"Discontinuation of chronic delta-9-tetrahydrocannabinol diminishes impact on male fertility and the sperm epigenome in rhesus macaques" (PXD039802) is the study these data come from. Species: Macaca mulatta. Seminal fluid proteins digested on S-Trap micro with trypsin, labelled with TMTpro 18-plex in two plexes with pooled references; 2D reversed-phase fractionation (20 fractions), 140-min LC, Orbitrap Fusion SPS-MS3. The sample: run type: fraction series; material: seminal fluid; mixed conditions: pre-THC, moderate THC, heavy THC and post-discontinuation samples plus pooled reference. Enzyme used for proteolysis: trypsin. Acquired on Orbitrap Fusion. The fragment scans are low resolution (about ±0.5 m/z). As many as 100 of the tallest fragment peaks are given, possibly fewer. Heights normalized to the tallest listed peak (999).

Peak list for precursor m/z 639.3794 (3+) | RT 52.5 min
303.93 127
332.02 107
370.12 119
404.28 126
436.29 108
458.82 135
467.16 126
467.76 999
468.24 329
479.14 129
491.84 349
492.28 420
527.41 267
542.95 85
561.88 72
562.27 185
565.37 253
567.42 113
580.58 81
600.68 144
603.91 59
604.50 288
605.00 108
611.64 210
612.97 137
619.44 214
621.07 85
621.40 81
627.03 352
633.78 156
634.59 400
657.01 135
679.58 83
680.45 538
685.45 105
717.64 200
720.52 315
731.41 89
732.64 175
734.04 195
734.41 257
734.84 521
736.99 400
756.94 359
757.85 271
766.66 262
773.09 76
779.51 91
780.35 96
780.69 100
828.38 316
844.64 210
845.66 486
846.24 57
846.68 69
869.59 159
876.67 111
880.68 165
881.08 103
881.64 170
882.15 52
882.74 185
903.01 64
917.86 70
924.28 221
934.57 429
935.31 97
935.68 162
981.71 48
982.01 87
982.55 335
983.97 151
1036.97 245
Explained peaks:
mz,ion
565.37,y2
679.58,y3
766.66,y4
934.57,y6
467.76,y6^2
600.68,y8^2
657.01,y9^2
756.94,y11^2
404.28,b1
604.50,b3
717.64,b4
845.66,b5
982.55,b6
492.28,b6^2
619.44,b9^2
633.78,p-H2O^3
Candidate peptides: {"(tmtpro)-VSILQHPASNNK(tmtpro)": "99%"}
Modified residues: a TMTpro tag on the N-terminus and a TMTpro tag on K12
Formula: C72[13C]14H144N20[15N]4O24
Precursor mass error: +1.4 ppm
Explained intensity: 33%
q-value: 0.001
From protein: Ig-like domain-containing protein (LOC717432, A0A5F8A179)
Organism: Macaca mulatta
Observed mass: 1915.116 Da